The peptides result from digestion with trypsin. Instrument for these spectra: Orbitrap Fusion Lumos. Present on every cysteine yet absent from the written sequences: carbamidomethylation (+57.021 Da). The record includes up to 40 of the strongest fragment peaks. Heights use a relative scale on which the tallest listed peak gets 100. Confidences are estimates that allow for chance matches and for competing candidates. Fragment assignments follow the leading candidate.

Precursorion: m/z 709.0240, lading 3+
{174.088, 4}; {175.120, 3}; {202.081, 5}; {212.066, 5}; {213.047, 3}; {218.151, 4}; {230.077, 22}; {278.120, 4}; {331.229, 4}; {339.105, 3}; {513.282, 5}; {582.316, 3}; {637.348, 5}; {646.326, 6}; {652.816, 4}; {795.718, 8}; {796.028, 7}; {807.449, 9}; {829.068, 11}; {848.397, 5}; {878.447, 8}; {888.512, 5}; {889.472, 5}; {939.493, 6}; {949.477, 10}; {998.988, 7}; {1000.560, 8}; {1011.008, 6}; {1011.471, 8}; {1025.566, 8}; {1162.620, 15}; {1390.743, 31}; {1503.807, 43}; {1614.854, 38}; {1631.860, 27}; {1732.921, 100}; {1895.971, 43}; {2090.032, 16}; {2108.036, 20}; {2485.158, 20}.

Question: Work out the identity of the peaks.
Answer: a2 (202.081); b2-H2O (212.066); b2-NH3 (213.047); y2 (218.151); b2 (230.077); y3 (331.229); y9^2 (513.282); y11^2 (646.326); y14-H2O^2 (807.449); b14^2 (848.397); y8 (888.512); y16-H2O^2 (939.493); y9 (1025.566); y10 (1162.620); y12 (1390.743); y13 (1503.807); y14-NH3 (1614.854); y14 (1631.860); y15 (1732.921); y16 (1895.971)

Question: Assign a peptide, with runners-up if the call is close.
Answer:
- DNYTQLVEHHEESIVLAK: confident, 99%

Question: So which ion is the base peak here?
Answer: It is y15 at m/z 1732.921: the last 15 residues (TQLVEHHEESIVLAK), charge 1+.

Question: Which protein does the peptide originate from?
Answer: THO complex protein 7 (thoc7, Q8IRJ8), residues 95 to 112.

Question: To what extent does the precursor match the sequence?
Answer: Calculated m/z: 709.0235; error: +0.7 ppm.

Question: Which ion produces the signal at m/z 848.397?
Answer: m/z 848.397 is due to b14^2, that is, the first 14 residues (DNYTQLVEHHEESI), charge 2+.